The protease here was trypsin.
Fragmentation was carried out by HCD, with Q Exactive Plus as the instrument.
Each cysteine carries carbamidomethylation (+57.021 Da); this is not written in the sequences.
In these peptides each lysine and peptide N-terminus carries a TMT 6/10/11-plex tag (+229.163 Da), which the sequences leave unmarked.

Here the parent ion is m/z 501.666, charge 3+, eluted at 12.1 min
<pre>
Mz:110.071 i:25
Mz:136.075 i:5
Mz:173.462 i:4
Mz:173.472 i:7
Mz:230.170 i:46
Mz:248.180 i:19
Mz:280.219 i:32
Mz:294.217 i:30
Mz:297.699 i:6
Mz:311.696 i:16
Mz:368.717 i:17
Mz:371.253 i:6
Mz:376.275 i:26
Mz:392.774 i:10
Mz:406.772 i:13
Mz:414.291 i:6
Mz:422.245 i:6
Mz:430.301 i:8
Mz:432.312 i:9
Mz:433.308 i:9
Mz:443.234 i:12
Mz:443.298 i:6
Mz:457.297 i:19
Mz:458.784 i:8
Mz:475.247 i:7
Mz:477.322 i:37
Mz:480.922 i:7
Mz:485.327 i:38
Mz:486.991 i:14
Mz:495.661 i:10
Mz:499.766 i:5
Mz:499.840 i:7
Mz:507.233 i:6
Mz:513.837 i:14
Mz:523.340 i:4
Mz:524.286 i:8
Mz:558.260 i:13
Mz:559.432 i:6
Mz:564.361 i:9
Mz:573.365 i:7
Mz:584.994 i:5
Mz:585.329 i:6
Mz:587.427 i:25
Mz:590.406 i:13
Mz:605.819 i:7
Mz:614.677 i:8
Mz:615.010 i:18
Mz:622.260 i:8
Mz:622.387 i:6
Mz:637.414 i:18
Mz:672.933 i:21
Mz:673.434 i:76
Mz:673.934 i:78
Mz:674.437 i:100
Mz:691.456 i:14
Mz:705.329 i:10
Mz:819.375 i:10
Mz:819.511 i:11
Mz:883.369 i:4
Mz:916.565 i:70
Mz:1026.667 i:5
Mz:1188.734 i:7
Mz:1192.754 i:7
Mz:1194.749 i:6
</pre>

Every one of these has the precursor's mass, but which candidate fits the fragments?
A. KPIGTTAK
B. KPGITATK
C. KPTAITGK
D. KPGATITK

D fits best. The number of matched b and y ions is 7 for A, 11 for B, 8 for C and 15 for D.

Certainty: 0.99
Interpreted peaks: y1 376.275, y2 477.322, y3 590.406, y4 691.456, y6 819.511, y7 916.565, y7++ 458.784, b1 587.427, b1++ 294.217, b3++ 371.253, b4++ 406.772, b5++ 457.297, b6 1026.667, b6++ 513.837, b7++ 564.361, a1 559.432, precursor-H2O+++ 495.661, cleaved tag 230.170